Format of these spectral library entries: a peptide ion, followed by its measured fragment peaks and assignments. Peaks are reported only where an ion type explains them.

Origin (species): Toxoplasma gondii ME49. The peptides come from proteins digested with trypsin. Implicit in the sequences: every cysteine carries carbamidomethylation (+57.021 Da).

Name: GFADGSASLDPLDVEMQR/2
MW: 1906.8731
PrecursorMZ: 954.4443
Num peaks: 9
175.119 10 y1
177.102 14 a2
205.097 15 b2
434.217 21 y3
987.489 100 y8
1102.519 33 y9
1215.603 31 y10
1302.632 31 y11
1373.670 17 y12
Reliability: secure

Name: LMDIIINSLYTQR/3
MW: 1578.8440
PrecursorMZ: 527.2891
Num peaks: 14
175.119 9 y1
217.137 24 a2
245.131 11 b2
284.147 8 y4++
342.202 20 internal DII
360.159 23 b3
404.225 25 y3
455.286 17 internal DIII
473.242 16 b4
567.289 100 y4
586.326 15 b5
680.374 12 y5
767.405 9 y6
881.448 13 y7
Reliability: secure

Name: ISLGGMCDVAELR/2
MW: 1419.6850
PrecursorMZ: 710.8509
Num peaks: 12
173.128 33 a2
175.116 15 y1
201.123 41 b2
488.275 22 y4
525.736 15 y9++
587.351 15 y5
862.412 45 y7
993.453 16 y8
1050.456 50 y9
1107.493 100 y10
1220.576 20 y11
1307.611 17 y12
Reliability: secure

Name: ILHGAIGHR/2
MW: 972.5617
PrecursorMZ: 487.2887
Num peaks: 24
157.134 5 internal AI-CO
175.119 9 y1
185.129 4 internal AI
195.088 4 internal HG
199.180 12 a2
227.175 2 b2
251.150 4 internal LH
266.125 2 internal HGA
346.224 3 b3-H2O
364.235 15 b3
369.199 6 y3
374.204 100 y7++
379.208 3 internal LHGA
421.256 2 b4
430.746 20 y8++
478.283 10 p-H2O++
482.284 5 y4
492.293 2 b5
553.321 9 y5
593.316 2 y6-NH3
605.378 1 b6
610.343 49 y6
747.402 26 y7
799.459 2 b8
Reliability: secure

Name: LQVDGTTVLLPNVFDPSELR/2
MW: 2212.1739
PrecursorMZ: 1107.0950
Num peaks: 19
242.150 14 b2
341.218 7 b3
601.330 32 y5
700.388 6 y12++
715.361 6 b7
796.420 7 b8-H2O
814.429 8 b8
863.427 10 y7
909.504 6 b9-H2O
927.518 7 b9
986.523 7 y18++
1022.586 6 b10-H2O
1040.597 6 b10
1076.544 5 y9
1173.589 100 y10
1286.676 31 y11
1399.757 26 y12
1498.827 7 y13
1700.922 5 y15
Reliability: secure